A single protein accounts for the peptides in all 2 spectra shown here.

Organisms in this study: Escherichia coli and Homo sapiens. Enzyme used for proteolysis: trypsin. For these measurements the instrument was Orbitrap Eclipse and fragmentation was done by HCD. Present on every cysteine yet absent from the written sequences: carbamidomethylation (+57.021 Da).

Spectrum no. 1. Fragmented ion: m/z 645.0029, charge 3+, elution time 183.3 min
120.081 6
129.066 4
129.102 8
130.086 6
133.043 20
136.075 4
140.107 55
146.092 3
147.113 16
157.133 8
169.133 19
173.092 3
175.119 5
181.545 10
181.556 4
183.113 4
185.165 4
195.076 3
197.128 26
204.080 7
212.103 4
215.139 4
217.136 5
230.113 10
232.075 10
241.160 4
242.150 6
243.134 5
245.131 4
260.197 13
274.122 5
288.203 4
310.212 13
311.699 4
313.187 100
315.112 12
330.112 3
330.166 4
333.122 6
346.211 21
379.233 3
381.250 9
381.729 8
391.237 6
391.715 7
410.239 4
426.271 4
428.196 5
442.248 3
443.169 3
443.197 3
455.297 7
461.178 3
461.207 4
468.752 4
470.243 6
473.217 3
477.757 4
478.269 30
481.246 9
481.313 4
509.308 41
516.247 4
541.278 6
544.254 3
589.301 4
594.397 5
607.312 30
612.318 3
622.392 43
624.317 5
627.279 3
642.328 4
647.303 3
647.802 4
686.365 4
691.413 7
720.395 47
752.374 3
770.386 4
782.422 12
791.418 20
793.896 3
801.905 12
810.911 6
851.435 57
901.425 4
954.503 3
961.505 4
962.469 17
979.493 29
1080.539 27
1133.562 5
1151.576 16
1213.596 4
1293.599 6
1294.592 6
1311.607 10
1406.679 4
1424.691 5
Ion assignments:
129.066,b2
129.102,y1-H2O
130.086,y1-NH3
133.043,Imm-C(cam)
147.113,y1
169.133,internal PV-CO
173.092,internal AT
197.128,internal PV
204.080,internal CA-CO
212.103,internal TQ-H2O
215.139,internal LE-CO
217.136,internal ML-CO
230.113,internal TQ
232.075,internal CA
242.150,internal GK(prop)
243.134,internal LE
245.131,internal ML
260.197,y2
274.122,internal IC
310.212,internal PVI
311.699,b6^2
313.187,b3
315.112,internal CAT-H2O
330.166,internal LES
333.122,internal CAT
381.250,internal K(prop)PV
391.237,y3
391.715,b7^2
410.239,b4
461.178,internal CATQ
461.207,internal MLES
468.752,b9-H2O^2
470.243,internal PVIC
477.757,b9^2
478.269,y4
481.246,y8-H2O^2
481.313,a5
509.308,b5
541.278,internal PVICA
589.301,y5-H2O
594.397,a6
607.312,y5
622.392,b6
642.328,internal PVICAT
647.303,y11-H2O^2
647.802,y11-H2O^2+i
720.395,y6
782.422,b7
801.905,y14-H2O^2
810.911,y14^2
851.435,y7
954.503,b9
962.469,y8-NH3
979.493,y8
1080.539,y9
1133.562,y10-H2O
1151.576,y10
1213.596,b11
1293.599,y11-H2O
1294.592,y11-NH3
1311.607,y11
1406.679,y12-H2O
1424.691,y12
Candidate: AGK(prop)PVICATQMLESMIK, probability 90%

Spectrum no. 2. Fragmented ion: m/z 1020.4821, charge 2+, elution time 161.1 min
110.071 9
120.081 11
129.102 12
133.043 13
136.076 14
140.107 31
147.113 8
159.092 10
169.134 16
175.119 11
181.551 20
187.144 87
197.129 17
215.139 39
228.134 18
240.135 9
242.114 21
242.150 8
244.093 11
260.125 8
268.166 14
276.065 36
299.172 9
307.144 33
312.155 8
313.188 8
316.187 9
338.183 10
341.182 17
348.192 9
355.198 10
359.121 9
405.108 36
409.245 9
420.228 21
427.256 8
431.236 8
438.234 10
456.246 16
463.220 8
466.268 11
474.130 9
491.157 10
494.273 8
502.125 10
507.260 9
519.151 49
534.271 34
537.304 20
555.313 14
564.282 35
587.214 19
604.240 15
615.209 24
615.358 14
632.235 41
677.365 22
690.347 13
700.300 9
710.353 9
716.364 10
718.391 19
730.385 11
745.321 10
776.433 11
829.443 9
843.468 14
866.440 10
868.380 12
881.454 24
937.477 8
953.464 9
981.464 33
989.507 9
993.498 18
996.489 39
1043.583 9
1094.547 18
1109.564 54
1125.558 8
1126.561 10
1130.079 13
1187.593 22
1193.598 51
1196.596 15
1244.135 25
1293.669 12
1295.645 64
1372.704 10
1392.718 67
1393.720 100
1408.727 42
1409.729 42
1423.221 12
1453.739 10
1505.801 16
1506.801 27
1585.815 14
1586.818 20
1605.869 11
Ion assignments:
129.102,y1-H2O
133.043,a1
136.076,Imm-Y
147.113,y1
159.092,Imm-W
276.065,b2
307.144,y2
359.121,internal DEN
405.108,b3
420.228,y3
463.220,internal DYK(prop)
491.157,a4
502.125,b4-NH3
519.151,b4
534.271,y4
604.240,a5
615.209,b5-NH3
632.235,b5
718.391,y5
745.321,b6
881.454,y6
996.489,y7
1109.564,y8
1295.645,y9
1408.727,y10
1409.729,y10+i
Candidate: CDENILWLDYK(prop)NICK, probability 90%

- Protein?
  Pyruvate kinase PKM (PKM, P14618, Homo sapiens).

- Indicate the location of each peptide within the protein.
  CDENILWLDYKNICK (152-166), AGKPVICATQMLESMIK (320-336).

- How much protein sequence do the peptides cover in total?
  covered=32; length=531 residues; coverage=6%